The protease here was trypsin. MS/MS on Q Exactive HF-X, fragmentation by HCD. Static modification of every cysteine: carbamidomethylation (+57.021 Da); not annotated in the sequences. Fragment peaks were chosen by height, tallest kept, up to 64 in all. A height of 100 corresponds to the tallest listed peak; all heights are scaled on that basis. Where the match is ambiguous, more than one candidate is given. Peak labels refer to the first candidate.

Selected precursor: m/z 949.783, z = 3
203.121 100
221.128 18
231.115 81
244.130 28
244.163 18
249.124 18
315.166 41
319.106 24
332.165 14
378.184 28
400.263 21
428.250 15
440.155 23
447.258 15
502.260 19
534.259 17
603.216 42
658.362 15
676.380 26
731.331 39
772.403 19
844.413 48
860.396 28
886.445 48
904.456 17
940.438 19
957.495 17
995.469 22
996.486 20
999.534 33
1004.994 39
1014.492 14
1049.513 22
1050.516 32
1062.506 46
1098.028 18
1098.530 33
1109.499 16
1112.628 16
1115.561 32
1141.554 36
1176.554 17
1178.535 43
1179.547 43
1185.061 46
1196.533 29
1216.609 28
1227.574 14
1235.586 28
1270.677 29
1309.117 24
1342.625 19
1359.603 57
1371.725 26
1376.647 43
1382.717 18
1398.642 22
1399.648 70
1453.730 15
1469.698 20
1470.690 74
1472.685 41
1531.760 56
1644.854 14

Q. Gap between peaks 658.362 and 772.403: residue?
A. The residue mass of asparagine (N) is 114.043, which matches the gap of 114.041.

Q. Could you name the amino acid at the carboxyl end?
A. Arginine (R).

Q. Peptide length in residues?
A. Its length is 27 residues.

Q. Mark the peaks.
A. 400.263 -> y3 | 658.362 -> y6 | 772.403 -> y7 | 886.445 -> y8 | 999.534 -> y9 | 1112.628 -> y10 | 1270.677 -> y12 | 1371.725 -> y13 | 1531.760 -> y14 | 1644.854 -> y15 | 904.456 -> y16^2 | 1004.994 -> y19^2 | 1062.506 -> y20^2 | 1098.028 -> y21^2 | 1141.554 -> y22^2 | 1185.061 -> y23^2 | 1235.586 -> y24^2 | 1309.117 -> y25^2 | 231.115 -> b2 | 378.184 -> b3 | 996.486 -> y19-NH3^2 | 1176.554 -> y23-NH3^2 | 203.121 -> a2 | 319.106 -> int. CTG | 1098.530 -> y21^2 M+1

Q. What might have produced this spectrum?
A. MVFTSSADGGSYICTGTLLNNGNSPKR (confidence 99%)

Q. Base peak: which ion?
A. The signal at m/z 203.121 corresponds to a2, namely the first 2 residues (MV), charge 1+, minus CO.

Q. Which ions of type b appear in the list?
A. b2 and b3.

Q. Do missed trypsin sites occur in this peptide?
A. After K26; 1 in total.

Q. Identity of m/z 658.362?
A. The peak at m/z 658.362 is the ion y6, which here means the last 6 residues (GNSPKR), charge 1+.